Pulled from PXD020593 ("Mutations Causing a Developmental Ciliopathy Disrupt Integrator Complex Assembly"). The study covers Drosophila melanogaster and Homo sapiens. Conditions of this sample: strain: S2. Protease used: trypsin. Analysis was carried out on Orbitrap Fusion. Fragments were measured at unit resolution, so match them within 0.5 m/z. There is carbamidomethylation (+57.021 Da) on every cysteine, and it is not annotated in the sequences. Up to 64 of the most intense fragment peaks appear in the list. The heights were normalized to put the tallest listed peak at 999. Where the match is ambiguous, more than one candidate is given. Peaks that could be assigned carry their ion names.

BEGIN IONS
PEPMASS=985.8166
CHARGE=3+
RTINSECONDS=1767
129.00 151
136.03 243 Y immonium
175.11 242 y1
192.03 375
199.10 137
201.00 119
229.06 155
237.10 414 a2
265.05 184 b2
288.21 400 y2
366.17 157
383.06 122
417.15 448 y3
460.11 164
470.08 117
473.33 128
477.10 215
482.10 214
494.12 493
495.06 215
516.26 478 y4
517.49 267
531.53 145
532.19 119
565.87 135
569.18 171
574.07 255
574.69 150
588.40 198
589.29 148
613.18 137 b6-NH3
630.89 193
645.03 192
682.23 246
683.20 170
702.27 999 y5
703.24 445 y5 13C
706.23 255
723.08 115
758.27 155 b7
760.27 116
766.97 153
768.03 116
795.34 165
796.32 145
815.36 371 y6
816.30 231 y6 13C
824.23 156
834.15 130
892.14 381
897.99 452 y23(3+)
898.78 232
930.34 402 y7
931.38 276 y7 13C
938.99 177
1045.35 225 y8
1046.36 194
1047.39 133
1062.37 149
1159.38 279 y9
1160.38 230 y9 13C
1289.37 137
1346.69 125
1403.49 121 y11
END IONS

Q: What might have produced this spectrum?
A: YTPGPNQPDKEVLLDENDDLWVELR [high]

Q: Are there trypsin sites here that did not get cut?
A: Count: 1. Location: after K10.